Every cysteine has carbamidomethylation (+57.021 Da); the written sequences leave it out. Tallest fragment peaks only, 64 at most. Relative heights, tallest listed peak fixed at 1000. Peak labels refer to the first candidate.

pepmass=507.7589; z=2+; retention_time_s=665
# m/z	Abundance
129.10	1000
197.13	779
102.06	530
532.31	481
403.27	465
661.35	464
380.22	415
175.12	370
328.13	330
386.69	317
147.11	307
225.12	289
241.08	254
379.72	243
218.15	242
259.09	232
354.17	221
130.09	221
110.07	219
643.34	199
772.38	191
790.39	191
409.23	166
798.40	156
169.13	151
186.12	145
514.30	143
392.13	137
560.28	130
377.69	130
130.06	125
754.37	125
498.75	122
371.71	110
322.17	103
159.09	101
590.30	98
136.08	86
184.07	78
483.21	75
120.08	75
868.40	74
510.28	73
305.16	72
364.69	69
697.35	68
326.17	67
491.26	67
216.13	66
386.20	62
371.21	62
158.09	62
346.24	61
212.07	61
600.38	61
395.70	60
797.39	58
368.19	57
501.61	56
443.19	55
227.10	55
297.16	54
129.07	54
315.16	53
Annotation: 102.06 is immonium E | 129.10 is y1-H2O | 130.09 is y1-NH3 | 147.11 is y1 | 186.12 is internal GK | 197.13 is a2 | 218.15 is y2 | 225.12 is b2 | 241.08 is internal EE-H2O | 259.09 is internal EE | 297.16 is internal EGK-H2O | 315.16 is internal EGK | 322.17 is y6-H2O²⁺ | 326.17 is a3 | 346.24 is y3 | 354.17 is b3 | 386.20 is internal EGKA | 386.69 is y7-H2O²⁺ | 395.70 is y7²⁺ | 403.27 is y4 | 483.21 is b4 | 498.75 is p-H2O²⁺ | 514.30 is y5-H2O | 532.31 is y5 | 643.34 is y6-H2O | 661.35 is y6 | 772.38 is y7-H2O | 790.39 is y7 | 868.40 is b8
Top hit: (pyro)-QLEEEGKAK - near certain, 99%
Modifications: cyclisation to pyroglutamate on the N-terminus | Elemental formula: C43H71N11O17 | Error: +0.3 ppm | Species: Homo sapiens | Order not fixed by the main ion series: Q1-L2

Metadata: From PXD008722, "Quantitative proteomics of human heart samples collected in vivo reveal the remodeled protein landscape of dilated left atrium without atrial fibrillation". The sample material stems from Homo sapiens. Experimental condition: material: right atrium biopsy; clinical group: mitral valve regurgitation; fraction: 3. The protease used was trypsin. Tandem mass spectra were obtained on Q Exactive by means of HCD fragmentation.